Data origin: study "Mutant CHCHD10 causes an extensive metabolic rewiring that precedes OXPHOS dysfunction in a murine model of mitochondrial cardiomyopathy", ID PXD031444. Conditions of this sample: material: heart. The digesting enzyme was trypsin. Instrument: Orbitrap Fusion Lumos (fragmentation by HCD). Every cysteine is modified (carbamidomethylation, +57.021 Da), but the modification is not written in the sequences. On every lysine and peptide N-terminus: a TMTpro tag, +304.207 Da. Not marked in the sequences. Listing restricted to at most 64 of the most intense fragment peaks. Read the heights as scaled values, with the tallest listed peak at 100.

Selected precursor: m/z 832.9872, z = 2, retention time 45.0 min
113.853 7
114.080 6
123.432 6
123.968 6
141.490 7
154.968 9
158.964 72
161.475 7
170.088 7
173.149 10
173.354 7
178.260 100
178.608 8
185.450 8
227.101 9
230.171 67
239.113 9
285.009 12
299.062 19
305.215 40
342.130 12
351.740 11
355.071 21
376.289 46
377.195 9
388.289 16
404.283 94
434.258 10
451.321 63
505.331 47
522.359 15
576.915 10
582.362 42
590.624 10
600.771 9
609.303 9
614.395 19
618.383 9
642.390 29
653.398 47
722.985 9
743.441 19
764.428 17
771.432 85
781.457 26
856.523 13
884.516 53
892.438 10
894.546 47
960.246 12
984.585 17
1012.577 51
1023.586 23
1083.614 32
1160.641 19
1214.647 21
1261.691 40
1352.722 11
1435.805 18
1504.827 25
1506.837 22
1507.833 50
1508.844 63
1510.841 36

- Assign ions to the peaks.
  451.321 y1, 582.362 y2, 653.398 y3, 781.457 y4, 894.546 y5, 1023.586 y6, 1160.641 y7, 1261.691 y8, 404.283 b1, 505.331 b2, 642.390 b3, 771.432 b4, 884.516 b5, 1012.577 b6, 1083.614 b7, 1214.647 b8, 764.428 y4-NH3, 376.289 a1, 614.395 a3, 743.441 a4, 856.523 a5, 984.585 a6, 239.113 int TH, 305.215 cleaved tag

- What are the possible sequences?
  VTHELQAMK
How sure: 99%

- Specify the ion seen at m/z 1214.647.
  m/z 1214.647 is assigned as b8, that is, the first 8 residues (VTHELQAM), charge 1+.

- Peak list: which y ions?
  y1, y2, y3, y4, y5, y6, y7 and y8.

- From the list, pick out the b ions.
  b1, b2, b3, b4, b5, b6, b7 and b8.